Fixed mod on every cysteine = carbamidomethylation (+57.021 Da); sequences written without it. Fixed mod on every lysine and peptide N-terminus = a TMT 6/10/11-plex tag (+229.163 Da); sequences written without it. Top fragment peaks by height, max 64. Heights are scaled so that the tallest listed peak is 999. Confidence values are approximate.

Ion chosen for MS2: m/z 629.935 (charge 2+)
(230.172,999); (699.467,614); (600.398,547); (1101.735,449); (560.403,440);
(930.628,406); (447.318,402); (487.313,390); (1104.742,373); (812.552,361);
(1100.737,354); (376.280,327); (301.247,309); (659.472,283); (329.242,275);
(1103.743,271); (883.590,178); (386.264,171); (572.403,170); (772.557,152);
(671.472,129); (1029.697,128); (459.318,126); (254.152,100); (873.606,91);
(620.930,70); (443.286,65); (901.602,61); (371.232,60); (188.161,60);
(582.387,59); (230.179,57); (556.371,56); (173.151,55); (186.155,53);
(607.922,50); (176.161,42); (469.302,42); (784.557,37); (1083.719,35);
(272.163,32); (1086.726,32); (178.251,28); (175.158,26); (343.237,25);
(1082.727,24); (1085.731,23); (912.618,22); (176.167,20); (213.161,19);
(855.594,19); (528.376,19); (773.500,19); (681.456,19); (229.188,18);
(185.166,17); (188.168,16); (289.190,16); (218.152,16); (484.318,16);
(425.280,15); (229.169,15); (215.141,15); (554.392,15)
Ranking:
#1 VGTLVLAK | 0.99
PTMs: only the fixed ones
Chemical formula: C53[13C]8H109N11[15N]2O14
Matched intensity: 74%
Protein: Global transcriptional regulator CodY (codY, B8FRG7)
Observed mass: 1257.855 Da
Order taken from the database: none
Identified fragments: 376.280 is y1 | 447.318 is y2 | 560.403 is y3 | 659.472 is y4 | 772.557 is y5 | 873.606 is y6 | 930.628 is y7 | 329.242 is b1 | 386.264 is b2 | 487.313 is b3 | 600.398 is b4 | 699.467 is b5 | 812.552 is b6 | 883.590 is b7 | 855.594 is y6-H2O | 912.618 is y7-H2O | 469.302 is b3-H2O | 582.387 is b4-H2O | 681.456 is b5-H2O | 301.247 is a1 | 459.318 is a3 | 572.403 is a4 | 671.472 is a5 | 784.557 is a6 | 620.930 is precursor-H2O++ | 185.166 is int LV-CO | 213.161 is int LV | 215.141 is int TL | 254.152 is int GTL-H2O | 272.163 is int GTL | 371.232 is int GTLV | 230.172 is whole tag

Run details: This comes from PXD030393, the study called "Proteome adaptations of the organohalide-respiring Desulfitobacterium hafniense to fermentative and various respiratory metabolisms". Material from Desulfitobacterium hafniense DCB-2 was analysed. Conditions of this sample: strain: DCB-2; material: cells; extract: OFF-Gel peptide fraction; fraction: 12. Digested with trypsin. MS/MS on Orbitrap Fusion Lumos, fragmentation by HCD.